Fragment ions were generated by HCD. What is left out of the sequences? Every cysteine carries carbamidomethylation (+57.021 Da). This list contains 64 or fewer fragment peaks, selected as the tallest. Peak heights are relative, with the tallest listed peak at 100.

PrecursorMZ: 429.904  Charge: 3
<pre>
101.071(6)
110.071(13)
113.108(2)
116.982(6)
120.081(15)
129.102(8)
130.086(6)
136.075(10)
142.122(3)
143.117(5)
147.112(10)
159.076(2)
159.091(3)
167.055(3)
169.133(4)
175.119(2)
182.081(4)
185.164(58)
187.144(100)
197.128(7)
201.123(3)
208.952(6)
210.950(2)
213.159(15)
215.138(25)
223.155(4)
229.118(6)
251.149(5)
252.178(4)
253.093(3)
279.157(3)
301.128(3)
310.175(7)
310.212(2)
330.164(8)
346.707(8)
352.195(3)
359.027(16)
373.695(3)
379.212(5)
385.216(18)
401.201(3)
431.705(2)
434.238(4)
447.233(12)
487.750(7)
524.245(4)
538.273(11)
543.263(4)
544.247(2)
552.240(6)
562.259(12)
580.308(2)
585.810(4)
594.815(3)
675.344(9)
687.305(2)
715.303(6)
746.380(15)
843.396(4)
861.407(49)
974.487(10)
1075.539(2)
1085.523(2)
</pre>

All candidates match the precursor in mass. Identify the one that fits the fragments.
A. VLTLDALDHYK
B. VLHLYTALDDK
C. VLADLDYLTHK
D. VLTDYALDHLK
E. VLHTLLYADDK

VLTLDALDHYK, labeled A. Count the b and y ions that match: 14 for A, 5 for B, 6 for C, 7 for D and 5 for E.

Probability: 0.99
Assignments: [(187.144, "internal LT-CO"), (185.164, "a2"), (861.407, "y7"), (215.138, "internal LT"), (213.159, "b2"), (746.380, "y6"), (110.071, "Imm-H"), (562.259, "y4"), (447.233, "y3"), (538.273, "y9++"), (136.075, "Imm-Y"), (147.112, "y1"), (974.487, "y8"), (675.344, "y5"), (330.164, "internal TLD"), (129.102, "y1-H2O"), (197.128, "internal LT-H2O"), (310.175, "y2"), (487.750, "y8++"), (229.118, "internal LD"), (130.086, "y1-NH3"), (585.810, "y10-H2O++"), (843.396, "y7-H2O"), (253.093, "internal DH"), (201.123, "internal LD-CO"), (373.695, "y6++"), (301.128, "internal HY"), (594.815, "y10++"), (401.201, "internal TLDA"), (544.247, "y4-H2O"), (1075.539, "y9")]